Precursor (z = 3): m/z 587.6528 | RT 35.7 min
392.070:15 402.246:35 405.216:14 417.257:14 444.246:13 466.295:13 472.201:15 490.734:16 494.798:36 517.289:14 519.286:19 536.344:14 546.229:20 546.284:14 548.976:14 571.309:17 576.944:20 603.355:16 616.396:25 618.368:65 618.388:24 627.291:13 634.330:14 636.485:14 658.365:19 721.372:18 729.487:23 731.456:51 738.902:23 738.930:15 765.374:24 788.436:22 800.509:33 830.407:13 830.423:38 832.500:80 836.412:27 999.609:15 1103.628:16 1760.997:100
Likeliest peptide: K(cam)VEMLDGVTIVRSEK
Probability: 0.55
Lower-ranked matches: (cam)-KVEMLDGVTIVRSEK (0.35)
Localization is not certain.
Measured neutral mass: 1759.937 Da
Matched peaks (best match):
392.070 15 ?
402.246 35 ?
405.216 14 ?
417.257 14 ?
444.246 13 ?
466.295 13 y8²⁺
472.201 15 ?
490.734 16 ?
494.798 36 y9²⁺
517.289 14 ?
519.286 19 y4
536.344 14 ?
546.229 20 ?
546.284 14 ?
548.976 14 ?
571.309 17 ?
576.944 20 ?
603.355 16 ?
616.396 25 ?
618.368 65 y5
618.388 24 ?
627.291 13 ?
634.330 14 ?
636.485 14 ?
658.365 19 b5
721.372 18 ?
729.487 23 ?
731.456 51 y6
738.902 23 y13²⁺
738.930 15 ?
765.374 24 ?
788.436 22 y14²⁺
800.509 33 ?
830.407 13 b7
830.423 38 ?
832.500 80 y7
836.412 27 ?
999.609 15 ?
1103.628 16 y10
1760.997 100 ?

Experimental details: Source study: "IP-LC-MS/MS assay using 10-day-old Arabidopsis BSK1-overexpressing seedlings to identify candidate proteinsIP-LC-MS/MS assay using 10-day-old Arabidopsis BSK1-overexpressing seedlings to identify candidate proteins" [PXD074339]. Derived from Arabidopsis thaliana. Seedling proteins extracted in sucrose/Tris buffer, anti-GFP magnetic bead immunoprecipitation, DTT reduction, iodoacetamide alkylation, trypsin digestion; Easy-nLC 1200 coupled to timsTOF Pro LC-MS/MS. Recorded for this sample: material: seedlings; time: 10 days; extract: anti-GFP immunoprecipitation. Proteolytic enzyme: trypsin. Mass spectrometer: timsTOF Pro. Fragmentation method: CID.